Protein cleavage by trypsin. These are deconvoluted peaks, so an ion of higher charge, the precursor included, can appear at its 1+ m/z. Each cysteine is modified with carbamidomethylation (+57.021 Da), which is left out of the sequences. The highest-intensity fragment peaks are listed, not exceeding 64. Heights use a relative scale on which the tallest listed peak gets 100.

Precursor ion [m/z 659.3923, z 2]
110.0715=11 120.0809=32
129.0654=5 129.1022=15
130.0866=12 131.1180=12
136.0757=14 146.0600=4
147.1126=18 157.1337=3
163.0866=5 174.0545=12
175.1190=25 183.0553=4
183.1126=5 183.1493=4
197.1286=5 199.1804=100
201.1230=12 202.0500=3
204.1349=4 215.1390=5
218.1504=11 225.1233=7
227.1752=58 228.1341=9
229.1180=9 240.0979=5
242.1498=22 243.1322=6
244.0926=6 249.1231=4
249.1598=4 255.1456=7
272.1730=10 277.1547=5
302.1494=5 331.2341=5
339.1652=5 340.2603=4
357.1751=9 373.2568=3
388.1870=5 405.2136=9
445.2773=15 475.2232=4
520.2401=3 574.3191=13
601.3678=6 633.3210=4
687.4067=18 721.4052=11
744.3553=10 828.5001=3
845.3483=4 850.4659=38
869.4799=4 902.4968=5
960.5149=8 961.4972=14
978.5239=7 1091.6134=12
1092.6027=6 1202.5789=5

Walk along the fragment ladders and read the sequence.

The neutral mass of the precursor (m/z 659.3923, 2+) is 1316.770 Da.

y ladder from the C-terminus, baseline water + proton = 19.018:
y1 147.1126: +128.0948 = K
y2 218.1504: +71.0378 = A
y3 331.2341: +113.0837 = L/I
y4 445.2773: +114.0432 = N
y5 574.3191: +129.0418 = E
y6 687.4067: +113.0876 = L/I
y7 850.4659: +163.0592 = Y
y8 978.5239: +128.0580 = Q
y9 1091.6134: +113.0895 = L/I
End of the y ladder to MH+: 226.16 = tentatively L/I + L/I

Take a proton (1.007) as the start and read the b series from the N-terminus:
b2 227.1752: +226.1679 = tentatively L/I + L/I
b3 340.2603: +113.0851 = L/I

Putting the steps together: <226.1679>LQYLENLAK. This is not a full sequence. L = Leu or Ile.

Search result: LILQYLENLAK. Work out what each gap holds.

226.1679: LI, 226.168 by calculation
The whole peptide comes to 1316.770 Da, against 1316.770 measured.

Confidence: 99%
Marked peaks: 129.10 -> y1-H2O, 130.09 -> y1-NH3, 136.08 -> immonium Y, 147.11 -> y1, 199.18 -> a2, 201.12 -> y2-NH3, 215.14 -> internal LE-CO, 218.15 -> y2, 225.12 -> internal LE-H2O, 227.18 -> b2, 228.13 -> internal NL, 242.15 -> internal LQ, 243.13 -> internal LE, 244.09 -> internal EN, 249.16 -> internal YL-CO, 277.15 -> internal YL, 331.23 -> y3, 339.17 -> internal LEN-H2O, 340.26 -> b3, 357.18 -> internal LEN, 405.21 -> internal LQY, 445.28 -> y4, 520.24 -> internal YLEN, 574.32 -> y5, 687.41 -> y6, 850.47 -> y7, 960.51 -> y8-H2O, 961.50 -> y8-NH3, 978.52 -> y8, 1091.61 -> y9